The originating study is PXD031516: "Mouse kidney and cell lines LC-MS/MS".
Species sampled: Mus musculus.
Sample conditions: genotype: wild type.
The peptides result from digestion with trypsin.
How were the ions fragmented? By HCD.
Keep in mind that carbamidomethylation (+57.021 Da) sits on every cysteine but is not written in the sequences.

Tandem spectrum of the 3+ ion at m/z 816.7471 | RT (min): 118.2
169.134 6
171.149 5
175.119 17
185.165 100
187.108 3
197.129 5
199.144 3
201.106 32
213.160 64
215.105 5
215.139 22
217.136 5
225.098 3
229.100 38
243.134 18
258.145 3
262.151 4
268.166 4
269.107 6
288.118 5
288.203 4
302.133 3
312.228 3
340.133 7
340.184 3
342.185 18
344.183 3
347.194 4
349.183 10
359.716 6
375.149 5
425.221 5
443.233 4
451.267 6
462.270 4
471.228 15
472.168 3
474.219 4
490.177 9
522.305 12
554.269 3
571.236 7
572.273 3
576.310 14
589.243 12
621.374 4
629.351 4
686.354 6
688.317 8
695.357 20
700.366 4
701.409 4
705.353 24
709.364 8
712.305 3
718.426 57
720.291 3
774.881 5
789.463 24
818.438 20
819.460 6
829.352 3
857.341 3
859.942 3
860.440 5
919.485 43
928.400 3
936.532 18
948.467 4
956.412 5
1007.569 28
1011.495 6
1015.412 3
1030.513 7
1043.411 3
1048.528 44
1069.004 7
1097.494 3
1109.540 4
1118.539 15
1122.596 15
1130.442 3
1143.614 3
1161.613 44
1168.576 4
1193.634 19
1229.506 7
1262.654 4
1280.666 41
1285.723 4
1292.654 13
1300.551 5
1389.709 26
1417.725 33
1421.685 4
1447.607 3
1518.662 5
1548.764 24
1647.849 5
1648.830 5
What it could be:
1. IVVDSSEAVMHSADAFAPVAYLR	0.99
Mods: none
Explained intensity: 50%
Species: Mus musculus
Neutral mass: 2447.219 Da
Marked peaks:
169.134 int(PV-CO)
171.149 int(VV-CO)
175.119 y1
185.165 a2
187.108 int(VD-CO)
197.129 int(PV)
199.144 int(VV)
213.160 b2
215.105 int(VD)
225.098 int(HS)
268.166 int(APV)
269.107 int(MH)
288.118 int(SEA)
288.203 y2
302.133 int(VDS)
312.228 b3
359.716 y6^2
375.149 int(SSEA)
451.267 y3
522.305 y4
621.374 y5
700.366 y13-H2O^2
709.364 y13^2
718.426 y6
774.881 y14^2
789.463 y7
859.942 y16^2
860.440 y16^2 isotope
936.532 y8
1007.569 y9
1011.495 y19^2
1069.004 y20^2
1109.540 y21-H2O^2
1118.539 y21^2
1122.596 y10
1168.576 b11
1193.634 y11
1262.654 y12-H2O
1280.666 y12
1417.725 y13
1548.764 y14